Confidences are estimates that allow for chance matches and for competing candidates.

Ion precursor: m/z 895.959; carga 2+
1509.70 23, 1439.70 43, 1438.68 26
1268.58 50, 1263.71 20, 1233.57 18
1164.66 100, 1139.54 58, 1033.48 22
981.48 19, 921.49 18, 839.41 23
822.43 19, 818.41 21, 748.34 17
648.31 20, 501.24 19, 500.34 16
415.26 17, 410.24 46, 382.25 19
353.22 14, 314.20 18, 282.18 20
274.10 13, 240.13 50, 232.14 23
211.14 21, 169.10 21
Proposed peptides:
1. IPAAGLEGTYGLFGPDGR, 99%
Modified residues: none | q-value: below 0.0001 | Observed mass: 1789.903 Da
Ion assignments:
mz,ion
169.10,int PA
211.14,b2
232.14,y2
240.13,int PAA
282.18,b3
353.22,b4
382.25,a5
410.24,b5
501.24,y5
648.31,y6
818.41,y8
839.41,y17(2+)
981.48,y9
1139.54,y11
1268.58,y12
1438.68,y14

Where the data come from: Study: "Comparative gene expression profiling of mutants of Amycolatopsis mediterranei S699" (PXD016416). Taxonomy: Amycolatopsis mediterranei S699. The protease used was trypsin. The mass spectrometer used for acquisition was Q Exactive.